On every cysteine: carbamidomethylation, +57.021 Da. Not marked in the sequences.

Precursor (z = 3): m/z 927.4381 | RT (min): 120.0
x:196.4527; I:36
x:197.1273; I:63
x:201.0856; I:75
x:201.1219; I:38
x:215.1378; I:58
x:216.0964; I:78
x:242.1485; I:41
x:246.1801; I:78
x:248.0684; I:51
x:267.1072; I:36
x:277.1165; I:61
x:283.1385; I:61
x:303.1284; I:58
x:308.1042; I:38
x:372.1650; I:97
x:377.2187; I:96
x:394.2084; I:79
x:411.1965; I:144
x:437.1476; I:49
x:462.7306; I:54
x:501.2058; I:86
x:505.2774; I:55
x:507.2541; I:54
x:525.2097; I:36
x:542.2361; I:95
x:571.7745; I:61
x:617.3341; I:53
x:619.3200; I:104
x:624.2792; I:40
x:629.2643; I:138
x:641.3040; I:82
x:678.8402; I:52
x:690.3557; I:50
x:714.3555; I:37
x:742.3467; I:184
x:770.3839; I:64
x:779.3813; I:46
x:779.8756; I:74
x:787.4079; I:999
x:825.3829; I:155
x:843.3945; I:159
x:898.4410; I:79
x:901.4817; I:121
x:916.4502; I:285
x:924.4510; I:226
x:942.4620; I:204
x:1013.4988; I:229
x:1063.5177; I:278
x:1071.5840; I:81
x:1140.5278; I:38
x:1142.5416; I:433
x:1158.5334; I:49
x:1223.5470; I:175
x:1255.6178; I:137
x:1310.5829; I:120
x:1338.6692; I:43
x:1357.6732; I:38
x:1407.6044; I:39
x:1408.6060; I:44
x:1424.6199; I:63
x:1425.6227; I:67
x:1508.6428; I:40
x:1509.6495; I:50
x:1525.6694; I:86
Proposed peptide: AYHEQLTVAEITNSCFEPANQMVK
Match probability: 99%
Also possible: n/a
Calculated mass: 2779.2946 Da | Precursor mass error: -0.7 ppm | Explained intensity: 92% | Cleavages seen: 20 of 23 | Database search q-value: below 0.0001 | Protein: Tubulin alpha chain (TUBA4A, A0A671YEZ2) | Order taken from the database: A1-H3, V23-K24
Interpreted peaks:
787.4079  y7
1142.5416  b10
916.4502  y8
1063.5177  y9
1013.4988  b9
924.4510  b8-H2O
942.4620  b8
742.3467  b6
1223.5470  y10
843.3945  b7
825.3829  b7-H2O
411.1965  int(PANQ)
629.2643  b5
1255.6178  b11
1310.5829  y11
619.3200  y5
372.1650  b3
377.2187  y3
542.2361  int(PANQM)
501.2058  b4
1525.6694  y13
641.3040  int(PANQMV)
898.4410  y8-H2O
394.2084  y7^2
246.1801  y2
216.0964  int(TN)
201.0856  int(AE)
1425.6227  y12 iso1
770.3839  y7-NH3
1424.6199  y12
197.1273  int(LT-H2O)
277.1165  int(FE)
571.7745  b10^2
283.1385  int(PAN)
215.1378  int(LT)
303.1284  int(TNS)
505.2774  y4
507.2541  b9^2
462.7306  b8-H2O^2
678.8402  b12^2
248.0684  int(SC)
1509.6495  y13-NH3 iso1
690.3557  y6
437.1476  int(CFE)
779.3813  b14^2
1408.6060  y12-NH3 iso1
1338.6692  b12-H2O
242.1485  int(QL)
1508.6428  y13-NH3
1407.6044  y12-NH3
201.1219  int(TV)
308.1042  int(CF)
714.3555  a6
267.1072  int(HE)

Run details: Sample from Sparus aurata. Conditions of this sample: material: skin mucus; treatment: repeated net-handling. Enzyme: trypsin. Mass spectrometer used: Q Exactive.